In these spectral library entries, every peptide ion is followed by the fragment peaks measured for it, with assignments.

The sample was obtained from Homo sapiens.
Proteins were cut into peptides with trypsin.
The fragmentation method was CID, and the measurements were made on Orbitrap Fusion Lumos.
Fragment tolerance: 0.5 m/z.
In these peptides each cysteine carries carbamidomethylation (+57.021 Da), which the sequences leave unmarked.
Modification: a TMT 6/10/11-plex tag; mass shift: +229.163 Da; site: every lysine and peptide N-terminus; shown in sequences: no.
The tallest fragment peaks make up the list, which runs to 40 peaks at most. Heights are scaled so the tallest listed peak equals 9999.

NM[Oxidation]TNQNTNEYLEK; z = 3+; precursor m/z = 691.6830
• 376.33 → 3745 <y1>,
• 391.33 → 355 <y4(2+)>,
• 407.20 → 367,
• 487.37 → 541 <y2-H2O>,
• 505.43 → 8857 <y2>,
• 516.54 → 384 <b7-H2O(2+)>,
• 525.37 → 1361 <b7(2+)>,
• 573.46 → 690 <b8-H2O(2+)>,
• 592.37 → 343 <b3>,
• 600.46 → 384 <y3-H2O>,
• 618.50 → 5434 <y3>,
• 619.34 → 512 <y3 isotope>,
• 638.09 → 2219 <b9-H2O(2+)>,
• 646.94 → 9999 <b9(2+)>,
• 659.11 → 559,
• 659.92 → 2269,
• 670.49 → 1277,
• 671.39 → 385,
• 673.95 → 425,
• 680.07 → 2428,
• 705.78 → 788,
• 706.48 → 612 <b4>,
• 711.17 → 711,
• 714.42 → 666,
• 719.30 → 1163 <b10-H2O(2+)>,
• 719.95 → 2478,
• 728.48 → 7875 <b10(2+)>,
• 767.91 → 343,
• 776.24 → 1971 <b11-H2O(2+)>,
• 781.55 → 3298 <y4>,
• 785.06 → 7221 <b11(2+)>,
• 834.45 → 877 <b5>,
• 840.78 → 1539 <b12-H2O(2+)>,
• 849.50 → 3198 <b12(2+)>,
• 910.55 → 536 <y5>,
• 948.53 → 674 <b6>,
• 1024.70 → 494 <y6>,
• 1049.58 → 1122 <b7>,
• 1163.66 → 379 <b8>,
• 1292.67 → 858 <b9>
ID confidence: 99%